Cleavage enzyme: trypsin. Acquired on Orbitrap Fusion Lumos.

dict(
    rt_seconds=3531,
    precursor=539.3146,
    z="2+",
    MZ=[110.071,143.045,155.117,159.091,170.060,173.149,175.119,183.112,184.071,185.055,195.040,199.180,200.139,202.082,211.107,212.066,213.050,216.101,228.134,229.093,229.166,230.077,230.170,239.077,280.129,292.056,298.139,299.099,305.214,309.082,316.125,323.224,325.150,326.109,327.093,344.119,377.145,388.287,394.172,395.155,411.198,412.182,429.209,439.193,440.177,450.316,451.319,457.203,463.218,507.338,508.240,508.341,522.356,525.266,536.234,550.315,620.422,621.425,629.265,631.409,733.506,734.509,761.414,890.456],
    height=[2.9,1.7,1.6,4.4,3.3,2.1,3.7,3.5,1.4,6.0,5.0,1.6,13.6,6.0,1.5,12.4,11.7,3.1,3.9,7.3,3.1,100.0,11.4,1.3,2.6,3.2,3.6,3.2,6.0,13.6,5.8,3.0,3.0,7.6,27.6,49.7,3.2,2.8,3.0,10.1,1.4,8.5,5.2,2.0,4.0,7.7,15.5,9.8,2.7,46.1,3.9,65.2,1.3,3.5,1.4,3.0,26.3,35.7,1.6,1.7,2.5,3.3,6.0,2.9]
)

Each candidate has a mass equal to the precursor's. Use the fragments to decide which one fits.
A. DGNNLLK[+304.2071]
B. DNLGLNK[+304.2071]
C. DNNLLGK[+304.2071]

The answer is C, DNNLLGK[+304.2071].

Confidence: near certain
Assigned peaks:
y1 +K[+304.2071] 451.32
y2 +G 508.34
y3 +L 621.43
y4 +L 734.51
b2 +DN 230.08
b3 +N 344.12
b4 +L 457.20
b2-18 212.07
b2-17 213.05
b3-18 326.11
b3-17 327.09
b4-18 439.19
b4-17 440.18
a2 202.08
a3 316.13
a4 429.21
internal NL-28 200.14
internal NL 228.13
internal NN 229.09
whole tag 305.21